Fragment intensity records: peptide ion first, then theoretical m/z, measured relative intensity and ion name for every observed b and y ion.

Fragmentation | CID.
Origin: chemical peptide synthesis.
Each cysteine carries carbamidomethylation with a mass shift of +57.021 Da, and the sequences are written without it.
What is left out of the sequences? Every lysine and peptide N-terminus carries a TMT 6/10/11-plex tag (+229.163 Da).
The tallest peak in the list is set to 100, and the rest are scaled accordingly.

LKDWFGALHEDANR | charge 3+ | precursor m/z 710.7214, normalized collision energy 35
-----
m/z 289.162 intensiteit 2 "y2"
m/z 343.254 intensiteit 9 "b1"
m/z 350.760 intensiteit 3 "b2++"
m/z 360.199 intensiteit 31 "y3"
m/z 371.167 intensiteit 4 "y6++"
m/z 408.273 intensiteit 100 "b3++"
m/z 463.228 intensiteit 3 "y8++"
m/z 475.226 intensiteit 15 "y4"
m/z 491.739 intensiteit 3 "y9++"
m/z 501.313 intensiteit 15 "b4++"
m/z 565.273 intensiteit 17 "y10++"
m/z 574.847 intensiteit 16 "b5++"
m/z 603.358 intensiteit 17 "b6++"
m/z 604.269 intensiteit 24 "y5"
m/z 638.876 intensiteit 24 "b7++"
m/z 658.313 intensiteit 22 "y11++"
m/z 695.418 intensiteit 28 "b8++"
m/z 700.512 intensiteit 7 "b2"
m/z 741.327 intensiteit 24 "y6"
m/z 763.948 intensiteit 11 "b9++"
m/z 815.539 intensiteit 18 "b3"
m/z 828.469 intensiteit 25 "b10++"
m/z 854.411 intensiteit 10 "y7"
m/z 885.983 intensiteit 89 "b11++"
m/z 894.455 intensiteit 14 "y13++"
m/z 921.501 intensiteit 6 "b12++"
m/z 925.449 intensiteit 4 "y8"
m/z 978.523 intensiteit 20 "b13++"
m/z 982.470 intensiteit 16 "y9"
m/z 1001.618 intensiteit 4 "b4"
m/z 1129.538 intensiteit 7 "y10"
m/z 1148.687 intensiteit 3 "b5"
m/z 1205.708 intensiteit 1 "b6"
m/z 1276.745 intensiteit 4 "b7"
m/z 1315.618 intensiteit 28 "y11"
m/z 1389.829 intensiteit 6 "b8"
m/z 1430.645 intensiteit 2 "y12"
-----

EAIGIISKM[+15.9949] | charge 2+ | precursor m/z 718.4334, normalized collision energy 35
-----
m/z 359.213 intensiteit 25 "b1"
m/z 430.250 intensiteit 38 "b2"
m/z 523.311 intensiteit 5 "y2"
m/z 543.334 intensiteit 54 "b3"
m/z 600.355 intensiteit 48 "b4"
m/z 610.343 intensiteit 20 "y3"
m/z 635.910 intensiteit 100 "b8++"
m/z 723.427 intensiteit 12 "y4"
m/z 826.524 intensiteit 33 "b6"
m/z 836.511 intensiteit 6 "y5"
m/z 893.533 intensiteit 43 "y6"
m/z 913.556 intensiteit 11 "b7"
m/z 1006.617 intensiteit 14 "y7"
m/z 1077.654 intensiteit 17 "y8"
-----

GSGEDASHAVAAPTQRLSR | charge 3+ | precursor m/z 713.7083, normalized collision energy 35
-----
m/z 287.192 intensiteit 3 "b1"
m/z 330.201 intensiteit 1 "y5++"
m/z 374.224 intensiteit 3 "b2"
m/z 375.235 intensiteit 8 "y3"
m/z 380.725 intensiteit 2 "y6++"
m/z 429.251 intensiteit 6 "y7++"
m/z 431.245 intensiteit 5 "b3"
m/z 464.770 intensiteit 4 "y8++"
m/z 485.725 intensiteit 57 "b8++"
m/z 500.288 intensiteit 3 "y9++"
m/z 521.244 intensiteit 79 "b9++"
m/z 531.336 intensiteit 6 "y4"
m/z 549.823 intensiteit 10 "y10++"
m/z 560.288 intensiteit 14 "b4"
m/z 570.778 intensiteit 49 "b10++"
m/z 585.341 intensiteit 11 "y11++"
m/z 606.296 intensiteit 47 "b11++"
m/z 641.815 intensiteit 27 "b12++"
m/z 653.871 intensiteit 16 "y12++"
m/z 659.395 intensiteit 17 "y5"
m/z 675.315 intensiteit 81 "b5"
m/z 697.387 intensiteit 68 "y13++"
m/z 732.905 intensiteit 100 "y14++"
m/z 740.865 intensiteit 4 "b14++"
m/z 746.352 intensiteit 9 "b6"
m/z 760.442 intensiteit 2 "y6"
m/z 790.419 intensiteit 21 "y15++"
m/z 804.894 intensiteit 5 "b15++"
m/z 833.384 intensiteit 32 "b7"
m/z 854.940 intensiteit 7 "y16++"
m/z 857.495 intensiteit 22 "y7"
m/z 882.945 intensiteit 15 "b16++"
m/z 883.451 intensiteit 8 "y17++"
m/z 926.967 intensiteit 5 "y18++"
m/z 928.532 intensiteit 10 "y8"
m/z 939.487 intensiteit 6 "b17++"
m/z 970.443 intensiteit 23 "b8"
m/z 983.003 intensiteit 53 "b18++"
m/z 999.569 intensiteit 11 "y9"
m/z 1041.480 intensiteit 2 "b9"
m/z 1098.638 intensiteit 7 "y10"
m/z 1140.548 intensiteit 3 "b10"
m/z 1169.675 intensiteit 3 "y11"
m/z 1211.585 intensiteit 1 "b11"
m/z 1282.623 intensiteit 3 "b12"
-----

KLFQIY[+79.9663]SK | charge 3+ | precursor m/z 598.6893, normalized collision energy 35
-----
m/z 294.218 intensiteit 13 "b1++"
m/z 350.760 intensiteit 23 "b2++"
m/z 376.276 intensiteit 9 "y1"
m/z 410.214 intensiteit 25 "y4++"
m/z 424.294 intensiteit 63 "b3++"
m/z 463.308 intensiteit 15 "y2"
m/z 474.244 intensiteit 16 "y5++"
m/z 488.323 intensiteit 100 "b4++"
m/z 544.865 intensiteit 44 "b5++"
m/z 547.778 intensiteit 3 "y6++"
m/z 587.428 intensiteit 10 "b1"
m/z 666.380 intensiteit 12 "b6++"
m/z 700.512 intensiteit 6 "b2"
m/z 706.337 intensiteit 26 "y3"
m/z 709.896 intensiteit 6 "b7++"
m/z 819.422 intensiteit 88 "y4"
m/z 847.581 intensiteit 8 "b3"
m/z 975.639 intensiteit 3 "b4"
m/z 1094.548 intensiteit 7 "y6"
m/z 1207.633 intensiteit 2 "y7"
-----